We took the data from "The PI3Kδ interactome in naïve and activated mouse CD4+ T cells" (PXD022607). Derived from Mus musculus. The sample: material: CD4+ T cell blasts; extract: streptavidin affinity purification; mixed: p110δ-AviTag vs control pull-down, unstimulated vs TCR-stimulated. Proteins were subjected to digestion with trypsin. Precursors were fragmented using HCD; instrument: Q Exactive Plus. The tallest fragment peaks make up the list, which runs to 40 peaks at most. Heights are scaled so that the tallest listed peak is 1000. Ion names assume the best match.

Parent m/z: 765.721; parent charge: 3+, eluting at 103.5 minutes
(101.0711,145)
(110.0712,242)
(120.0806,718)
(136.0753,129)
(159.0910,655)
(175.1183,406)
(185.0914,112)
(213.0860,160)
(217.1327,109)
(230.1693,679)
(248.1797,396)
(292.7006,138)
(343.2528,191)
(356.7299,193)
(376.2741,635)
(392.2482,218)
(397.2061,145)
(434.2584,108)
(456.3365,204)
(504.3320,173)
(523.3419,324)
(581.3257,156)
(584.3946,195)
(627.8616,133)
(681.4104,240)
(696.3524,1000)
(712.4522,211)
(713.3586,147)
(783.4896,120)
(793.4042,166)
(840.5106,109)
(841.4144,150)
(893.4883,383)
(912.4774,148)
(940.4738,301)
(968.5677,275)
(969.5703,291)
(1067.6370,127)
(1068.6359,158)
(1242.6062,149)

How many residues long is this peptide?
The peptide is 17 residues long.

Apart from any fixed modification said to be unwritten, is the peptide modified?
Yes, as follows: a TMT 6/10/11-plex tag on the N-terminus.

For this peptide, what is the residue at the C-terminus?
Arginine, R.

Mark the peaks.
{"175.1183": "y1", "713.3586": "y5", "841.4144": "y6", "1242.6062": "y10", "434.2584": "b2", "581.3257": "b3", "696.3524": "b4", "793.4042": "b5", "940.4738": "b6", "912.4774": "a6", "101.0711": "imm. Q", "120.0806": "imm. F", "136.0753": "imm. Y", "230.1693": "tag ion"}

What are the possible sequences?
[TMT6plex]-FGFDPFISSNIQYFLDR (secure)

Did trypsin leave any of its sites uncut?
Missed sites: 0.

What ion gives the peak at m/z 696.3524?
m/z 696.3524 is identified as b4, representing the first 4 residues (FGFD), charge 1+.